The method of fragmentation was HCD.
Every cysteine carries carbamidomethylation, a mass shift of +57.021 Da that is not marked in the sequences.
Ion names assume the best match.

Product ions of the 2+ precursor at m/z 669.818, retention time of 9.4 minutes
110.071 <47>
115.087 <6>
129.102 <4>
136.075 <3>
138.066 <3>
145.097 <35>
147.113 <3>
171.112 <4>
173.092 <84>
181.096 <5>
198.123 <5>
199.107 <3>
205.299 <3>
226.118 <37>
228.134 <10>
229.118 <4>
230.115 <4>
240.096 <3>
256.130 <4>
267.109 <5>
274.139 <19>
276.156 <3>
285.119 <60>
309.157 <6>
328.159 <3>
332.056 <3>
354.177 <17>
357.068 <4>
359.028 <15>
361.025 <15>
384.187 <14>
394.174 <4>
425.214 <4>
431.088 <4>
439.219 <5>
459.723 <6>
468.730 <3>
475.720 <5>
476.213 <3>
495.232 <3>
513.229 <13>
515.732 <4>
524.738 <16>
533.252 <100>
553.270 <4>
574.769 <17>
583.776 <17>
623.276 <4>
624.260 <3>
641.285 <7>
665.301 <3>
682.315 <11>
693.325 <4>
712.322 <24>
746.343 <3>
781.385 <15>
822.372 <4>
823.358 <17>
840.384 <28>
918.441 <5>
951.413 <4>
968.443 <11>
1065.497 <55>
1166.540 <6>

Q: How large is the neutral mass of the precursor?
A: That works out to 1337.621 Da: (m/z − 1.00728) × 2.

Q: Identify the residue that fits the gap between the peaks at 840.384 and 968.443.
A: The separation is 128.059, consistent with glutamine (Q) at residue mass 128.059.

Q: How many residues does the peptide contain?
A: The peptide is 12 residues long.

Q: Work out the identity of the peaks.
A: 285.119 = y2 +HE | 384.187 = y3 +V | 513.229 = y4 +E | 641.285 = y5 +Q | 712.322 = y6 +A | 840.384 = y7 +Q | 968.443 = y8 +Q | 1065.497 = y9 +P | 533.252 = y9++ | 1166.540 = y10 +T | 583.776 = y10++ | 173.092 = b2 +TA | 274.139 = b3 +T | 267.109 = y2-H2O | 623.276 = y5-H2O | 624.260 = y5-NH3 | 822.372 = y7-H2O | 823.358 = y7-NH3 | 951.413 = y8-NH3 | 475.720 = y8-H2O++ | 476.213 = y8-NH3++ | 524.738 = y9-NH3++ | 574.769 = y10-H2O++ | 256.130 = b3-H2O | 145.097 = a2 | 171.112 = int(TP-CO) | 181.096 = int(TP-H2O) | 198.123 = int(PQ-CO) | 199.107 = int(TP) | 226.118 = int(PQ) | 229.118 = int(EV) | 328.159 = int(QQA) | 354.177 = int(PQQ) | 425.214 = int(PQQA) | 553.270 = int(PQQAQ) | 682.315 = int(PQQAQE) | 110.071 = H immonium

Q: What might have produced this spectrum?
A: TATPQQAQEVHE
Reliability: confident